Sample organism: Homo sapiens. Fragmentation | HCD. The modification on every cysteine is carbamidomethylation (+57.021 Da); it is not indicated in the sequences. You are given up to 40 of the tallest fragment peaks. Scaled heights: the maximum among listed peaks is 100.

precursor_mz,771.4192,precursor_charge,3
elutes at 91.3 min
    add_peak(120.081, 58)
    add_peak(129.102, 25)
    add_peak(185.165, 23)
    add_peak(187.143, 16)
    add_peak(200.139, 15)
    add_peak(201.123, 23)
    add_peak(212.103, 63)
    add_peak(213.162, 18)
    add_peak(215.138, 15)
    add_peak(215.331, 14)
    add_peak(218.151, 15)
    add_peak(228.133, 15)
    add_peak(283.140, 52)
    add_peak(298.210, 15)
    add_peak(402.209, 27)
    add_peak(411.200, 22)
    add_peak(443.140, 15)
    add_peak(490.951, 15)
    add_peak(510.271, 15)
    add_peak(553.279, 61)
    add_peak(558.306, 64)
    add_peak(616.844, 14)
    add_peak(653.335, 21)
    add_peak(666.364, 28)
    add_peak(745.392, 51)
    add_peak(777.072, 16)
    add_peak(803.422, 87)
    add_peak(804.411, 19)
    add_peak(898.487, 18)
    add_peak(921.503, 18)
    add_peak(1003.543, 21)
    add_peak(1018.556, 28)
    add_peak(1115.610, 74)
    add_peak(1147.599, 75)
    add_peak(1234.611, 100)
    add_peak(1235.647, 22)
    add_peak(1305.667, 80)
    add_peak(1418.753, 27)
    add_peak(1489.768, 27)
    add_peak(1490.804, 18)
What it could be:
1. LSPNAQVLALASGSSIHLYNTR | high, 90%
Modified residues: none
Theoretical neutral mass: 2311.2284 Da
Precursor error: +3.2 ppm
Intensity explained: 63%
Bonds covered: 10 of 21
Organism: Homo sapiens
Peak assignments: 553.279 [y4], 666.364 [y5], 803.422 [y6], 402.209 [y6++], 1003.543 [y8], 1147.599 [y10], 1234.611 [y11], 1305.667 [y12], 653.335 [y12++], 1418.753 [y13], 1489.768 [y14], 745.392 [y14++], 201.123 [b2], 898.487 [y7-H2O], 185.165 [int. VL-CO], 212.103 [int. PN], 213.162 [int. VL], 283.140 [int. PNA], 411.200 [int. PNAQ], 510.271 [int. PNAQV]